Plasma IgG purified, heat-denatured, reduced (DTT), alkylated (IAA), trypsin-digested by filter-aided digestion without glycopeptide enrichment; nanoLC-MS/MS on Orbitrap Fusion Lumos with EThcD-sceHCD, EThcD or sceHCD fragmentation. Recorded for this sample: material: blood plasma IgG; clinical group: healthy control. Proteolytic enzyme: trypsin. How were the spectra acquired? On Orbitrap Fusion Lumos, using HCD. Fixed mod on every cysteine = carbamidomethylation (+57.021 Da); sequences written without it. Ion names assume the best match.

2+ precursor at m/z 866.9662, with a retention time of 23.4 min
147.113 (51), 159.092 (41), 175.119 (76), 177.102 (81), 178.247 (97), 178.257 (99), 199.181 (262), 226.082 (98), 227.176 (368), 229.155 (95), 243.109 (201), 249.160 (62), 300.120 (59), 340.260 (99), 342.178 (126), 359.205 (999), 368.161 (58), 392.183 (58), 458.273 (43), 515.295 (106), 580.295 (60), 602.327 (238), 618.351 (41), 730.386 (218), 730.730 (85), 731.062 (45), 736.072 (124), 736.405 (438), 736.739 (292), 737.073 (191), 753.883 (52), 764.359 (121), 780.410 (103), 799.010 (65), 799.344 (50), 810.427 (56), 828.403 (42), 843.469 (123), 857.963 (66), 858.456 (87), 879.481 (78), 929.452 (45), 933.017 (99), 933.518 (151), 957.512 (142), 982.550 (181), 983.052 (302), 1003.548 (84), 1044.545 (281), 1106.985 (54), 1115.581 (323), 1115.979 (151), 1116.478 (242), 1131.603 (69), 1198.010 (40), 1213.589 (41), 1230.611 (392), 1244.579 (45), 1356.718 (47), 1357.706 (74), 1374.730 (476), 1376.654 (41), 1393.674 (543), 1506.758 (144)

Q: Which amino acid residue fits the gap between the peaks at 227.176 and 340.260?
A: The separation is 113.084, consistent with leucine or isoleucine (L/I) at residue mass 113.084.

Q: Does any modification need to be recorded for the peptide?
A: Yes, it is modified: formylation on S5.

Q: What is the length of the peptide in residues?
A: The peptide has 16 residues.

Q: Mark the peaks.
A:
y3 359.205
y13 1393.674
b13 1374.730
y12 1230.611
b2 227.176
y11 1115.581
y10 1044.545
a2 199.181
y6 602.327
y7 730.386
y14 1506.758
y9 957.512
y3-NH3 342.178
y8 843.469
y5 515.295
b3 340.260
parent-NH3++ 858.456
b9 1003.548
y1 175.119
b13-NH3 1357.706
b10 1131.603
parent-H2O++ 857.963
IYS[Formyl] internal 392.183
y15++ 810.427
y14++ 753.883
b13-H2O 1356.718
y4 458.273
y13-NH3 1376.654
y12-NH3 1213.589
b5 618.351

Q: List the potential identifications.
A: LLIYS[Formyl]ASNLQSGVPSR
ID confidence: very likely, 90%
Next best: -